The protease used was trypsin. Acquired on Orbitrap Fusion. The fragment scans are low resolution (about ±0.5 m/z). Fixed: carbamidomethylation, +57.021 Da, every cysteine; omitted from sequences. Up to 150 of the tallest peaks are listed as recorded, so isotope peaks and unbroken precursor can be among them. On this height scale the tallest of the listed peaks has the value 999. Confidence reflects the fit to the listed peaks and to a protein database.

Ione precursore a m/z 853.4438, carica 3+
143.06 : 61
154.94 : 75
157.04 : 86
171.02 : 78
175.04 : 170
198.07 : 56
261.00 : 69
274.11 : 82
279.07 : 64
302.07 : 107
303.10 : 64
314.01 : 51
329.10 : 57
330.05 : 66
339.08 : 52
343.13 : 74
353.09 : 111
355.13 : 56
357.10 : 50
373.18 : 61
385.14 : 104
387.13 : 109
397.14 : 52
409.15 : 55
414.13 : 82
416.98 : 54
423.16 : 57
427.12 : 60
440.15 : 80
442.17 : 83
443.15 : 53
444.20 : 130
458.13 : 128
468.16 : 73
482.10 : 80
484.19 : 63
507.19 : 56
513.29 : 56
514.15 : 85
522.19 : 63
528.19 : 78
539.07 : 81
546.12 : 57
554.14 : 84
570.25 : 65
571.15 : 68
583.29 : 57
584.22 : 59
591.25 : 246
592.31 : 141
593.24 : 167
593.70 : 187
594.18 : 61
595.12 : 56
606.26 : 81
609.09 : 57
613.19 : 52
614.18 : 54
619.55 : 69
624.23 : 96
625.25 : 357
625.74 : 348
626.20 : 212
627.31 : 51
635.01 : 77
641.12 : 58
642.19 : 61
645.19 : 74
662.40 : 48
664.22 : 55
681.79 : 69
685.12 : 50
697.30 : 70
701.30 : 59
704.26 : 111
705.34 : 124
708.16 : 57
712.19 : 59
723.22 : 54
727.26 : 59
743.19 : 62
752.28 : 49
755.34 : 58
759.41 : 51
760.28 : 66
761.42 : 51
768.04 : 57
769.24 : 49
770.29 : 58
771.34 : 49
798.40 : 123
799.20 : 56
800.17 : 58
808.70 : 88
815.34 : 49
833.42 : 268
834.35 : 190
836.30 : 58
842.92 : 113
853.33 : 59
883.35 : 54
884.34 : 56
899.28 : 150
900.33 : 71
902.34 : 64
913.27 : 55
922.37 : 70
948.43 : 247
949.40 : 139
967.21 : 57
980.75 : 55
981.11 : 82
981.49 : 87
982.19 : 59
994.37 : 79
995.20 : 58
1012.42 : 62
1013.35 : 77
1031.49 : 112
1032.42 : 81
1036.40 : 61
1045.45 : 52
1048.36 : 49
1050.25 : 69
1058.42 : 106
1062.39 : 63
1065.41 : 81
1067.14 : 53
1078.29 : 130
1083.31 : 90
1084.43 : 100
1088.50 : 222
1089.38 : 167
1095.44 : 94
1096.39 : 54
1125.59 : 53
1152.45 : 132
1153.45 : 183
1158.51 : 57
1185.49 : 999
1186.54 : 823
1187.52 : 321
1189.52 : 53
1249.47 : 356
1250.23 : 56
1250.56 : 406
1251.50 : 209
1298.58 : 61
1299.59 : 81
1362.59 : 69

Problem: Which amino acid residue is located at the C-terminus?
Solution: R = arginine.

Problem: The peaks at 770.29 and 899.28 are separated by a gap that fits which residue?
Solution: Subtraction gives 128.99, which matches the residue mass of glutamate (E) (129.04).

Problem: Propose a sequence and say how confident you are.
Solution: GLDGVQAEELAILPGM[Oxidation]DEIFGLVR
Estimated confidence: 99%

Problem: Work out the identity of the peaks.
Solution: 1185.49 is y22-H2O++ | 625.25 is y11++ | 1249.47 is y11 | 833.42 is y7 | 948.43 is y8 | 591.25 is y5 | 175.04 is y1 | 899.28 is b9 | 949.40 is y8 13C | 1152.45 is y10 | 444.20 is y4 | 704.26 is y6 or b14++ | 387.13 is y3 | 624.23 is b7-NH3 | 1095.44 is y9 | 1083.31 is b11 | 157.04 is y1-H2O | 442.17 is b5 | 274.11 is y2 | 414.13 is a5 | 1065.41 is b11-H2O | 994.37 is b10-H2O | 171.02 is b2 | 343.13 is b4 | 900.33 is b9 13C | 681.79 is y12++ | 1362.59 is y12 | 570.25 is b6 | 1012.42 is b10 | 143.06 is a2 | 770.29 is b8 | 995.20 is b10-H2O 13C | 1096.39 is y9 13C | 752.28 is b8-H2O | 815.34 is y7-H2O